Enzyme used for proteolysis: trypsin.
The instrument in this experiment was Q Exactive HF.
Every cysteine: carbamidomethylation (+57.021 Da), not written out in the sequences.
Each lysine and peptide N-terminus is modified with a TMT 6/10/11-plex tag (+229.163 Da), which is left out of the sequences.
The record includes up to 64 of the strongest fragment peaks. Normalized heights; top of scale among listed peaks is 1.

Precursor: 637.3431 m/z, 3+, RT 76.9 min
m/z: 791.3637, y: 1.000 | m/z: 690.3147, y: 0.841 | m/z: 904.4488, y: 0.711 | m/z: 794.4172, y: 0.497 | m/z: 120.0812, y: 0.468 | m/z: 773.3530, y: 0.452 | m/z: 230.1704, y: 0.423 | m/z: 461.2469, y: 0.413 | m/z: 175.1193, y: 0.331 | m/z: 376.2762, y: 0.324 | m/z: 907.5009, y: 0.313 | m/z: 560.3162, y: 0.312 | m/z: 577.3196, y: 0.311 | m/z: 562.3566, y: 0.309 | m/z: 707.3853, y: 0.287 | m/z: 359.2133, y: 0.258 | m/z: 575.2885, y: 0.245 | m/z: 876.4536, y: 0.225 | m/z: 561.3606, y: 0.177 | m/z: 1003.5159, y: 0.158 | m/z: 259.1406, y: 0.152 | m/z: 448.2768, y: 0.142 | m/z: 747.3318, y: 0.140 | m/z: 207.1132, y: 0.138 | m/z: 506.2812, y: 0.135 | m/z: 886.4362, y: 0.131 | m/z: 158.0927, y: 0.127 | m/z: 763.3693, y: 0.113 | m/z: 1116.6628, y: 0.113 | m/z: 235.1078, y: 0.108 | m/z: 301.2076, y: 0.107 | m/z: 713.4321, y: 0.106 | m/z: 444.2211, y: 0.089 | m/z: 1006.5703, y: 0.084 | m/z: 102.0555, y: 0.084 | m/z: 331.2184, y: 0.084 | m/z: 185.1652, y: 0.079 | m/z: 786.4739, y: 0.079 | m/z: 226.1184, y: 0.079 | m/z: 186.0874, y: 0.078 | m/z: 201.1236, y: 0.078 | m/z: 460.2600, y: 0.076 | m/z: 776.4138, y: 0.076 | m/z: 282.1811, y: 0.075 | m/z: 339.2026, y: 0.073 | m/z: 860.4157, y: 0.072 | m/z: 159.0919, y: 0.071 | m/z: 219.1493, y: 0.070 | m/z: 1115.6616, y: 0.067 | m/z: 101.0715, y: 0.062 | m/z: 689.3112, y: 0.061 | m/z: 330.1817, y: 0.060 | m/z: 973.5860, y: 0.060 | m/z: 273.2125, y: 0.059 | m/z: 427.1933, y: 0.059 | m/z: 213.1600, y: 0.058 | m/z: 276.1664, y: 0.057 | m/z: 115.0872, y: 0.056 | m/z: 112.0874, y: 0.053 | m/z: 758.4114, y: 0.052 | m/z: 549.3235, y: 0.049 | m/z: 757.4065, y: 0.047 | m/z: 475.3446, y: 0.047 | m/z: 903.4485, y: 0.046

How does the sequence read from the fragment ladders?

The precursor at m/z 637.3431 with charge 3+ has a neutral mass of 1909.007 Da.

The y ions, taken from the C-terminus, build up from water plus a proton (19.018):
y1 175.1193: +156.1015 = R
y2 276.1664: +101.0471 = T
y4 461.2469: +185.0805 = a gap that could be A + N, or G + Q
y5 560.3162: +99.0693 = V
y6 707.3853: +147.0691 = F
y7 794.4172: +87.0319 = S
y8 907.5009: +113.0837 = L/I
y9 1006.5703: +99.0694 = V
MH+ minus the last y ion: 903.44 = residues left unassigned

b series read N-terminus first; origin at a proton (1.007):
b1 359.2133: +358.2060 = E with the terminal +229.16
b2 460.2600: +101.0467 = T
b3 575.2885: +115.0285 = D
b4 690.3147: +115.0262 = D
b5 791.3637: +101.0490 = T
b6 904.4488: +113.0851 = L/I
b7 1003.5159: +99.0671 = V

Sequence with mass gaps: ETDDTLVLSFV[185.0805]TR. Read L as L or I.

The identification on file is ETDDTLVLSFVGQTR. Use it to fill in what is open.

GQ accounts for the 185.0805 gap (calc. 185.080).
Whole peptide: calculated 1909.000 Da, measured 1909.007.

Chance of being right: 99%
Marked peaks: 101.0715: imm Q, 102.0555: imm E, 112.0874: imm R-NH3, 120.0812: imm F, 158.0927: y1-NH3, 175.1193: y1, 185.1652: int LV-CO, 186.0874: int GQ, 201.1236: int LS, 207.1132: int SF-CO, 213.1600: int LV, 230.1704: tag ion, 235.1078: int SF, 259.1406: y2-NH3, 276.1664: y2, 331.2184: a1, 359.2133: b1, 444.2211: y4-NH3, 460.2600: b2, 461.2469: y4, 560.3162: y5, 575.2885: b3, 690.3147: b4, 707.3853: y6, 763.3693: a5, 773.3530: b5-H2O, 791.3637: b5, 794.4172: y7, 876.4536: a6, 886.4362: b6-H2O, 904.4488: b6, 907.5009: y8, 1003.5159: b7, 1006.5703: y9